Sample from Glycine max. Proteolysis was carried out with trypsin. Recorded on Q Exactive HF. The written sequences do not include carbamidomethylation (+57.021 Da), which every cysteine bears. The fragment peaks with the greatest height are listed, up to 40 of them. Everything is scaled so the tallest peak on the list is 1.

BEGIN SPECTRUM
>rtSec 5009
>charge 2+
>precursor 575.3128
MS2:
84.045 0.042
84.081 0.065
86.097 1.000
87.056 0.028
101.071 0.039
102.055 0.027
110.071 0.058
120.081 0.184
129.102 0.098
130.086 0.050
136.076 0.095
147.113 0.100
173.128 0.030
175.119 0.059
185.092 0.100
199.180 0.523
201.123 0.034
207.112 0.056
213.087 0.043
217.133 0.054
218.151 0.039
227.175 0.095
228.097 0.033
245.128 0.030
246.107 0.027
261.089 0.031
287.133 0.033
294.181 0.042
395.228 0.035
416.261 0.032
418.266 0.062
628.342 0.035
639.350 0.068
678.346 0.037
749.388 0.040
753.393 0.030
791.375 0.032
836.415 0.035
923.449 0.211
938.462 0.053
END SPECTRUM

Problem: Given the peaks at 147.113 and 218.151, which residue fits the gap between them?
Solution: The two peaks differ by 71.038; this matches alanine (A), residue mass 71.037.

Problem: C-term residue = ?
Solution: K, that is, lysine.

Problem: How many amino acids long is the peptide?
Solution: The peptide has 11 residues.

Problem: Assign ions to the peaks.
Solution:
- Imm-E-H2O, 84.045
- Imm-K-NH3, 84.081
- Imm-L/I, 86.097
- Imm-E, 102.055
- y1-H2O, 129.102
- y1-NH3, 130.086
- y1, 147.113
- a2, 199.180
- y2-NH3, 201.123
- y2, 218.151
- b2, 227.175
- int. SSA-H2O, 228.097
- int. SSA, 246.107
- int. ME, 261.089
- y4, 418.266
- y6, 678.346
- y7, 749.388
- y8, 836.415
- y9, 923.449

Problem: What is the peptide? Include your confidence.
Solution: LISSAMESLAK
Assignment confidence: almost certain
Competing matches: -